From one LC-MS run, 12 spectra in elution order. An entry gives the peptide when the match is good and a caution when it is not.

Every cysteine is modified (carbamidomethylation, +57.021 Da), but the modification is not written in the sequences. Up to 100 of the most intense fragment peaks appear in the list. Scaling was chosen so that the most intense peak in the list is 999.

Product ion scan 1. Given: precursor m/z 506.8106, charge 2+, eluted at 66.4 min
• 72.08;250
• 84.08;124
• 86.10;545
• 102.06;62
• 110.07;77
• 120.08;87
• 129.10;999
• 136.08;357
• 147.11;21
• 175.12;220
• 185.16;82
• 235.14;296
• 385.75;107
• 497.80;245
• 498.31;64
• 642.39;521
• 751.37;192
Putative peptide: no peptide assigned
Neutral mass: 1011.607 Da

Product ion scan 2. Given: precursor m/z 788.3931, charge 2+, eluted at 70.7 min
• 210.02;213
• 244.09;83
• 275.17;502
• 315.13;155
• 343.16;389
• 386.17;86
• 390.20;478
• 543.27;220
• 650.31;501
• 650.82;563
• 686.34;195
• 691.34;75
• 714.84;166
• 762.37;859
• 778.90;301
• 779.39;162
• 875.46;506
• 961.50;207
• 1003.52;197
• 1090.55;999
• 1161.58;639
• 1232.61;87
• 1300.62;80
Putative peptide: no reliable match
Neutral mass: 1574.772 Da

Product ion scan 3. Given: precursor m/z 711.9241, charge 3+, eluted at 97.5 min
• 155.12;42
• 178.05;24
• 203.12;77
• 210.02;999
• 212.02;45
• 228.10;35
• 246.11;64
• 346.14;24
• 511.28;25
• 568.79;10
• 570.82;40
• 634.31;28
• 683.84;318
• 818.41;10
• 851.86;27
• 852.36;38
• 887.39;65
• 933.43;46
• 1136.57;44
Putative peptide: not identified
Neutral mass: 2132.750 Da

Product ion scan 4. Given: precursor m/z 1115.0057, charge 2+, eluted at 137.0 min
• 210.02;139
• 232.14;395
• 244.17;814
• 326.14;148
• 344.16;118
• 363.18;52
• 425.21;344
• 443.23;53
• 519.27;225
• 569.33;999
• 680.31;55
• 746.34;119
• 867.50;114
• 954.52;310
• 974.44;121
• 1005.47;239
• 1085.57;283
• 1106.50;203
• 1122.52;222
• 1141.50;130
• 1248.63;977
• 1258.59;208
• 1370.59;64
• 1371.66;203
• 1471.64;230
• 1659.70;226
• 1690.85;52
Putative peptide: ALQQEGMTTQSFDSADGVMGR
Match probability: 90%
Not ruled out: n/a
Elemental formula: C90H145N27O35S2; Calculated monoisotopic mass: 2227.9838 Da; Neutral mass: 2227.997 Da
Ion assignments: 232.14 is y2 | 363.18 is y3 | 519.27 is y5 | 1106.50 is p-NH3(2+) | 1141.50 is y11 | 1370.59 is y13 | 1471.64 is y14 | 1659.70 is y16

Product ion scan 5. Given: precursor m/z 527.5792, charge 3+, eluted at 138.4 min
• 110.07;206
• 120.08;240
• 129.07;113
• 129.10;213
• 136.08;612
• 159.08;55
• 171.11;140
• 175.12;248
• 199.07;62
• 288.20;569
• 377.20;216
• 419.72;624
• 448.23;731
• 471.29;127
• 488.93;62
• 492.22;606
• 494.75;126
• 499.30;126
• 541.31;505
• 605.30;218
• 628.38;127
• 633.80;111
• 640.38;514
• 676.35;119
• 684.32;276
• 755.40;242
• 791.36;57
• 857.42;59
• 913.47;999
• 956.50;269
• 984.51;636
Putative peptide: TDSTNLSADALDMAR
Match probability: 90%
Not ruled out: n/a
Elemental formula: C62H105N19O27S; Calculated monoisotopic mass: 1579.7148 Da; Neutral mass: 1579.716 Da
Ion assignments: 175.12 is y1 | 199.07 is b2-H2O | 377.20 is y3 | 492.22 is y4 | 605.30 is y5 | 676.35 is y6 | 791.36 is y7

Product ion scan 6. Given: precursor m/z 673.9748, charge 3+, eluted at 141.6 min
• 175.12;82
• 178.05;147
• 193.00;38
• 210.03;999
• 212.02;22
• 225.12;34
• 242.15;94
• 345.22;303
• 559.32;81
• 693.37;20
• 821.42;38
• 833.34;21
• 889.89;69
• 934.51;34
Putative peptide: LQIADEDHFEMISDNSR
Match probability: 60%
Not ruled out: something else (40%)
Neutral mass: 2018.903 Da
Ion assignments: 175.12 is y1 | 225.12 is b2-NH3 | 242.15 is b2 | 833.34 is y14(2+) | 889.89 is y15(2+)
Another precursor seems to contribute: ELGLLQQGYVAR/2 at m/z 673.88, with 345.22 is y3 | 693.37 is y6 | 821.42 is y7 | 934.51 is y8

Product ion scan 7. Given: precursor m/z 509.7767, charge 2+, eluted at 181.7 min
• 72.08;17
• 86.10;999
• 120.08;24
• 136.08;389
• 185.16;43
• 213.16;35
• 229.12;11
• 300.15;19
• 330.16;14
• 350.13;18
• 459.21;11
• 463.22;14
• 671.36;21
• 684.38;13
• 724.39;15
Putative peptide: no reliable match
Neutral mass: 1017.539 Da

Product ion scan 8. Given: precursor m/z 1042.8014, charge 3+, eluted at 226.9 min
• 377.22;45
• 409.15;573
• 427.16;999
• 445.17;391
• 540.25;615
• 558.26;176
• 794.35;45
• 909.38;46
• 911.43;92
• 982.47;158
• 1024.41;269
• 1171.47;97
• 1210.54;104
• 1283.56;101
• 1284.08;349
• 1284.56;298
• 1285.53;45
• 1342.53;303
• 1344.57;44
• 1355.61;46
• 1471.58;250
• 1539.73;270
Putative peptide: QMTTLFGDNVHNIAIEGNFDDCQEMVK
Match probability: 90%
Not ruled out: n/a
Elemental formula: C132H204N36O46S3; Calculated monoisotopic mass: 3125.3893 Da; Neutral mass: 3125.382 Da
Ion assignments: 377.22 is y3 | 445.17 is b4-NH3 | 558.26 is b5-NH3 | 794.35 is y6 | 909.38 is y7 | 1024.41 is y8 | 1171.47 is y9 | 1285.53 is y10 | 1342.53 is y11 | 1471.58 is y12

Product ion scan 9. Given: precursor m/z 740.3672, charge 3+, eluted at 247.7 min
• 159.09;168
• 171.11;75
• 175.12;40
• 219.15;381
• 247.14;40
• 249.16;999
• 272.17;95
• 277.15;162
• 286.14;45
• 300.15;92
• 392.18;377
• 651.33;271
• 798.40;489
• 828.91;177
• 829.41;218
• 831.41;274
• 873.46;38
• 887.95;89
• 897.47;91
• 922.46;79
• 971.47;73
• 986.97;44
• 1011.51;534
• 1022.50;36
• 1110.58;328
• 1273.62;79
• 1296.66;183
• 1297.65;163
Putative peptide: YLDAVSSWWVNVFGHANPR via the M+1 peak
Match probability: 90%
Not ruled out: n/a
Elemental formula: C104H144N28O27; Calculated monoisotopic mass: 2217.0756 Da; Neutral mass: 2218.080 Da (M+1 peak)
Ion assignments: 159.09 is imm. W | 171.11 is AV internal | 175.12 is y1 | 219.15 is VF-CO internal | 247.14 is VF internal | 249.16 is a2 | 272.17 is y2 | 277.15 is b2 | 286.14 is DAV internal | 300.15 is LDA internal | 392.18 is b3 | 651.33 is y6 | 798.40 is y7 | 828.91 is y14(2+) | 829.41 is y14(2+) isotope | 897.47 is y8 | 971.47 is y17(2+) | 1011.51 is y9 | 1022.50 is b18(2+) | 1110.58 is y10 | 1296.66 is y11

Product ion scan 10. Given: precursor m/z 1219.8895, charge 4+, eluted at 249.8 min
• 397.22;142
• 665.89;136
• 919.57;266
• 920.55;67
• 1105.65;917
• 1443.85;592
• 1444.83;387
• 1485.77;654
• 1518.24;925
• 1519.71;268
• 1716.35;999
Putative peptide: unassigned
Neutral mass: 4875.529 Da

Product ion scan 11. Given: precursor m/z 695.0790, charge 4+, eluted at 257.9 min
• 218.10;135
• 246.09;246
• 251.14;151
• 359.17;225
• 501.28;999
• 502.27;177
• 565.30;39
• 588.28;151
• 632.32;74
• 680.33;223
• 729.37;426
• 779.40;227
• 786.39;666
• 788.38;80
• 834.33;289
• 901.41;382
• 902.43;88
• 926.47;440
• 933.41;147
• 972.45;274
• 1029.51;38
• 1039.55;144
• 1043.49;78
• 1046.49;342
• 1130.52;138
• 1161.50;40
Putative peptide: not identified
Neutral mass: 2776.287 Da

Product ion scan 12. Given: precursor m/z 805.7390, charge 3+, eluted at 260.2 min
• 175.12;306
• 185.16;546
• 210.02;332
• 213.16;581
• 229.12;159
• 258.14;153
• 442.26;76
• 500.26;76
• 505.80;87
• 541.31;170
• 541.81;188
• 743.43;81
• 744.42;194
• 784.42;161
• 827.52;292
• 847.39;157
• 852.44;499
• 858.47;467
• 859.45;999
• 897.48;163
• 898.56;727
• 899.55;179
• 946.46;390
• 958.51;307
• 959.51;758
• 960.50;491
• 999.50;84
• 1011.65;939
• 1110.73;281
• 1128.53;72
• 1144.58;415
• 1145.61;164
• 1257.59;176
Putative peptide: VSDPIMFGVIVEEFYNDVLTK
Match probability: 90%
Not ruled out: n/a
Elemental formula: C112H171N23O34S; Calculated monoisotopic mass: 2414.2080 Da; Neutral mass: 2414.195 Da
Ion assignments: 847.39 is b8 | 852.44 is y7 | 946.46 is b9 | 999.50 is y8 | 1257.59 is y10

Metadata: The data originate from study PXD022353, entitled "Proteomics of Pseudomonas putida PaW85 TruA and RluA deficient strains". Source species: Pseudomonas putida KT2440. Sample details: strain: PaW85 (KT2440 isogenic); material: whole cells; genotype: wild type; medium: M9 glucose + casamino acids; time: mid-log phase. Peptides were generated by digestion with trypsin. The instrument used was LTQ Orbitrap XL.